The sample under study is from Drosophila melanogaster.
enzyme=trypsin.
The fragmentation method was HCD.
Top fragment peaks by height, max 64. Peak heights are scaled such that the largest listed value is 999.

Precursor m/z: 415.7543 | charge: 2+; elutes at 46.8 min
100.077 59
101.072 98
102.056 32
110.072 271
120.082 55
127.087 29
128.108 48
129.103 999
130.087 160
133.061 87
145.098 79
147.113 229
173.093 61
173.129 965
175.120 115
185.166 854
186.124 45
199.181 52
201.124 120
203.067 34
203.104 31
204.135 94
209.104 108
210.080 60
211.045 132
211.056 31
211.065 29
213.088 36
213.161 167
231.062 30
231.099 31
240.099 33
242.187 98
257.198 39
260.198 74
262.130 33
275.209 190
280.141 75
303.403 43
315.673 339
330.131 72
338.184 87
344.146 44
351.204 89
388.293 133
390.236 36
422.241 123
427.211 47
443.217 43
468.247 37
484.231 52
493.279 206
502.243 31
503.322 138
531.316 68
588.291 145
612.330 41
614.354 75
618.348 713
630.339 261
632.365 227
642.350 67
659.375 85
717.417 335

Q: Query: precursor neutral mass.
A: With 1.00728 as the proton mass, (m/z − 1.00728) × 2 = 829.494 Da.

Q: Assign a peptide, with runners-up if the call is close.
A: LVDDIKK [0.99]

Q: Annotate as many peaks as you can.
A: 129.103 (y1-H2O), 185.166 (a2), 618.348 (y5), 717.417 (y6), 147.113 (y1), 275.209 (y2), 213.161 (b2), 130.087 (y1-NH3), 503.322 (y4), 388.293 (y3), 330.131 (internal VDD), 344.146 (internal DDI), 443.217 (b4), 257.198 (y2-H2O)

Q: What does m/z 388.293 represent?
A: At m/z 388.293 the ion is y3, which denotes the last 3 residues (IKK), charge 1+.

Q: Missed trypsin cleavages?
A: The peptide has 1, after K6.

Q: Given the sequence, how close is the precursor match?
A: The calculated m/z is 415.7527, so the error is +3.8 ppm.

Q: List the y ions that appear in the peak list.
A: y1, y2, y3, y4, y5 and y6.